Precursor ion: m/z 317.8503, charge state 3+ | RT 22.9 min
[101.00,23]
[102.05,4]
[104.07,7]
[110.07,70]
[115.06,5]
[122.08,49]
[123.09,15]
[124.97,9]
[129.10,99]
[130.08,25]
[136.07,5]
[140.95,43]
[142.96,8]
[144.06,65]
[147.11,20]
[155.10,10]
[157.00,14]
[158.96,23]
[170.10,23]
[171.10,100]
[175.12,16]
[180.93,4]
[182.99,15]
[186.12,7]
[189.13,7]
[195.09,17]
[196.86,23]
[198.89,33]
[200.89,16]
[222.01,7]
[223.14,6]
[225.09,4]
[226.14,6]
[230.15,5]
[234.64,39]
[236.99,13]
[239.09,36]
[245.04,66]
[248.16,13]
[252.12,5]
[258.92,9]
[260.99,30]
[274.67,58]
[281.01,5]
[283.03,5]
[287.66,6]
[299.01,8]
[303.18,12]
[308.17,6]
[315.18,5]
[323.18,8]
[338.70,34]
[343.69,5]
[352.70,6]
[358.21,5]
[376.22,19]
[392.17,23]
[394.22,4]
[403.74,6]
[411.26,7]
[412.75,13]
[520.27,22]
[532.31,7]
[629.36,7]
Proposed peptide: HGKPGVGATK (99%)
Mods: none
Calculated monoisotopic mass: 950.5298 Da
Precursor error: -0.7 ppm
Share of listed intensity explained: 23%
Bonds covered: 6 of 9
Protein match: 40s ribosomal protein S15, putative (GSPATT00000039001, Q6BFE0)
Organism: Paramecium tetraurelia
Observed mass: 950.529 Da
Matched peaks:
| m/z | ion |
|---|---|
| 110.07 | imm(H) |
| 129.10 | y1-H2O |
| 147.11 | y1 |
| 195.09 | b2 |
| 230.15 | y2-H2O |
| 248.16 | y2 |
| 308.17 | b7-H2O^2 |
| 323.18 | b3 |
| 343.69 | b8-H2O^2 |
| 352.70 | b8^2 |
| 358.21 | y4-H2O |
| 376.22 | y4 |
| 532.31 | y6 |
| 629.36 | y7 |

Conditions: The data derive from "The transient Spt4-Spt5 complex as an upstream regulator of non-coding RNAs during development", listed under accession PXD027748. Sample source (organism): Paramecium tetraurelia. Anti-FLAG M2 agarose immunoprecipitation from whole-cell lysates, glycine or 3xFLAG peptide elution; TCEP reduction, MMTS blocking, trypsin digestion; nanoACQUITY RP-18 nano-LC, 160 min ACN gradient, Q Exactive data-dependent MS/MS. Sample conditions: material: whole-cell extract; time: beginning of sexual cycle (meiosis); medium: WGP medium, then starved; extract: anti-FLAG immunoprecipitate. Protein digestion was performed with trypsin. The instrument was Q Exactive.